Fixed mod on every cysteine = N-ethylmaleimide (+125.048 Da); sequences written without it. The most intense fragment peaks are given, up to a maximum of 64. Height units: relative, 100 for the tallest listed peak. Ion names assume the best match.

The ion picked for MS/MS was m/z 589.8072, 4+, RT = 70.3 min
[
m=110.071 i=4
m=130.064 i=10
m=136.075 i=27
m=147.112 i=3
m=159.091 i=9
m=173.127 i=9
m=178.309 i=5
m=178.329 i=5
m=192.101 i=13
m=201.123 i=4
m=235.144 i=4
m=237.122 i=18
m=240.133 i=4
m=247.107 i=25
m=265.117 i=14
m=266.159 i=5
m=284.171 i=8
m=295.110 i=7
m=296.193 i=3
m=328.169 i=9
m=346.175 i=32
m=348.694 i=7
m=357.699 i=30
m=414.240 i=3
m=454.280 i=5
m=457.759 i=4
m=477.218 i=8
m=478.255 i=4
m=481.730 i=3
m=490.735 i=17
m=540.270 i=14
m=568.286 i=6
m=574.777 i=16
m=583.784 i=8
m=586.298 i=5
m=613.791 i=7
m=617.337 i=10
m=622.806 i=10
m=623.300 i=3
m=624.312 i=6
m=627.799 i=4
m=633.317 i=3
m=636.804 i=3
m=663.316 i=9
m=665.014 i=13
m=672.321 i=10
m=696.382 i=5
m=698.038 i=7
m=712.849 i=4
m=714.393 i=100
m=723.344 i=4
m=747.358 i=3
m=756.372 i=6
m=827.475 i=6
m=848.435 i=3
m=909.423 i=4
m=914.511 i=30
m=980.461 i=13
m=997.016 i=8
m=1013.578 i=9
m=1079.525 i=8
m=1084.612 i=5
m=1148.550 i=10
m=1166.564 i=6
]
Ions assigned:
147.112	y1+ +K
284.171	y2+ +H
454.280	y4+ +GL
617.337	y5+ +Y
714.393	y6+ +P
357.699	y6++
827.475	y7+ +L
414.240	y7++
914.511	y8+ +S
457.759	y8++
1013.578	y9+ +V
1084.612	y10+ +A
848.435	y15++
997.016	y18++ +PSI
665.014	y18+++
698.038	y19+++ +V
265.117	b2+ +YT
636.804	b11++
672.321	b12++ +A
266.159	y2-H2O+
247.107	b2-H2O+
346.175	b3-H2O+
627.799	b11-H2O++
663.316	b12-H2O++
712.849	b13-H2O++
756.372	b14-H2O++
237.122	a2+
173.127	internal TV-CO
201.123	internal TV
568.286	internal PYGLH
110.071	Imm-H
136.075	Imm-Y
159.091	Imm-W
Putative peptide: YTVPSIHSNSWAVSLPYGLHK
Assignment confidence: firm
PTMs: none | Error: -0.6 ppm | Bond coverage: 12 of 20 | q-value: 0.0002 | Protein's organism: Rhodotorula toruloides | Precursor neutral mass: 2355.200 Da

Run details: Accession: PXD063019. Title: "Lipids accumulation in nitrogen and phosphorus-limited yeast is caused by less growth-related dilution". Organisms in this study: Yarrowia lipolytica and Rhodotorula toruloides. Experimental condition: strain: IFO0880; material: cells; method: label-free data-dependent acquisition, Orbitrap Fusion Lumos. Enzymatic digestion was performed using trypsin. The technique used to fragment the peptides was HCD.